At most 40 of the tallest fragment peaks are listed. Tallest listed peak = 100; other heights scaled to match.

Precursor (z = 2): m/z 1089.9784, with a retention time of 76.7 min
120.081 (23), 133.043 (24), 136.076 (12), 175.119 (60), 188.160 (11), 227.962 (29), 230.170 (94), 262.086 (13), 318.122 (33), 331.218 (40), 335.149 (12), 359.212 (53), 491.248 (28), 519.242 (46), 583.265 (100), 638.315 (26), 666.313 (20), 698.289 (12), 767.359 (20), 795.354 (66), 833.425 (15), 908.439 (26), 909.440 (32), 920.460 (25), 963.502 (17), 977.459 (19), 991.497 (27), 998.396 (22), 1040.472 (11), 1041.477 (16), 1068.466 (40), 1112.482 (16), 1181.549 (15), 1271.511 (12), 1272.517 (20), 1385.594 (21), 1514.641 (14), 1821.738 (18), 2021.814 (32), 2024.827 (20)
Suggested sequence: [TMT6plex]-EC[Carbamidomethyl]FELC[Carbamidomethyl]LGENDFTC[Carbamidomethyl]R (confidence 99%)
PTMs: a TMT 6/10/11-plex tag on the N-terminus, carbamidomethylation on C2, carbamidomethylation on C6 and carbamidomethylation on C14; Matched intensity: 70%; Stretches of unproven order: G8-N10, F12-T13
Assigned peaks: 583.265 = y4+; 230.170 = intact tag; 795.354 = b4+; 175.119 = y1+; 359.212 = b1+; 519.242 = b2+; 331.218 = a1+; 1068.466 = b6+; 318.122 = y2-NH3+; 491.248 = a2+; 908.439 = b5+; 638.315 = a3+; 133.043 = immonium C(cam); 120.081 = immonium F; 998.396 = y8+; 767.359 = a4+; 666.313 = b3+; 1181.549 = b7+; 262.086 = internal TC[Carbamidomethyl]; 335.149 = y2+; 698.289 = y5+; 1271.511 = y10+; 1040.472 = a6+

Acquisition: Source organism: Drosophila melanogaster. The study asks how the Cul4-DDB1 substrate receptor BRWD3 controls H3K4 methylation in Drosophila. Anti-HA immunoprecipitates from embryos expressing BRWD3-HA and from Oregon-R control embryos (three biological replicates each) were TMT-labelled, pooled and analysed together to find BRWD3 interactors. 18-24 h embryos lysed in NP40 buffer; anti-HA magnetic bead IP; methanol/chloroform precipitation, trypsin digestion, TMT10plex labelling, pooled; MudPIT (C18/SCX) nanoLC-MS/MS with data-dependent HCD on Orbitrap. Recorded for this sample: material: embryos; time: 18-24 h after egg laying; extract: anti-HA immunoprecipitation; mixed conditions: BRWD3-HA IP and Oregon-R control IP, 3 replicates each. Proteolysis was carried out with trypsin. Acquisition: HCD on Orbitrap Fusion.